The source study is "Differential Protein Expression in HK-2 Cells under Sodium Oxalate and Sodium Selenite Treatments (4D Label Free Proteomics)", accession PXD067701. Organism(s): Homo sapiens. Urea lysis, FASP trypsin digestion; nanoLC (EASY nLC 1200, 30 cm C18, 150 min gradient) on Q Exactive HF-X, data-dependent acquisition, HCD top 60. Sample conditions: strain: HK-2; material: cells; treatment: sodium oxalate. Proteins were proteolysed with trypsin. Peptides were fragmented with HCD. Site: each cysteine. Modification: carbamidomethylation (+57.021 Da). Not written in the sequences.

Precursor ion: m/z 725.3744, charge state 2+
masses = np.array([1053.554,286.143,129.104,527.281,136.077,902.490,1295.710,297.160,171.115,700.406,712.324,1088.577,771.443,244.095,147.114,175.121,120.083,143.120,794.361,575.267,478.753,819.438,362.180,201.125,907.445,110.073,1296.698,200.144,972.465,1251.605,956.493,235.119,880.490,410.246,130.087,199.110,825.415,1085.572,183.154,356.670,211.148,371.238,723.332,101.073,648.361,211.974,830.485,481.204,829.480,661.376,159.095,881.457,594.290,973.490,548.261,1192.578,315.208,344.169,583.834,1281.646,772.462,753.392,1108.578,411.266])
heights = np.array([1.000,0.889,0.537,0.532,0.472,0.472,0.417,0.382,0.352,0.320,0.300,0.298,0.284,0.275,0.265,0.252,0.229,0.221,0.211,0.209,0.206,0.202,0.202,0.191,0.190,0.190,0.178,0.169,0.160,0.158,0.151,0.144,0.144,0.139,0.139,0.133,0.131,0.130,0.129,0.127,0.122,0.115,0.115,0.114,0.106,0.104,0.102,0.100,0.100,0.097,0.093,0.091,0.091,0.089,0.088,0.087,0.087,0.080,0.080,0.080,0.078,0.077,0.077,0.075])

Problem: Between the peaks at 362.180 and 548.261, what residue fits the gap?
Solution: Here the gap is 186.081, a match for tryptophan (W) with its residue mass of 186.079.

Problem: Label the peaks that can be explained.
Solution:
m/z 136.077: immonium Y
m/z 902.490: y8
m/z 171.115: a2
m/z 700.406: y6
m/z 1088.577: y9
m/z 771.443: y7
m/z 175.121: y1
m/z 362.180: b3
m/z 199.110: b2
m/z 159.095: immonium W
m/z 548.261: b4
m/z 344.169: b3-H2O

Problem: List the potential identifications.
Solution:
  TPYWMAPEVVTR - 0.99

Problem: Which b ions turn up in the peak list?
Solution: b2, b3 and b4.

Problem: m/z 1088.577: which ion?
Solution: Ion y9 is the peak at m/z 1088.577: the last 9 residues (WMAPEVVTR), charge 1+.

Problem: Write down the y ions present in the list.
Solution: y1, y6, y7, y8 and y9.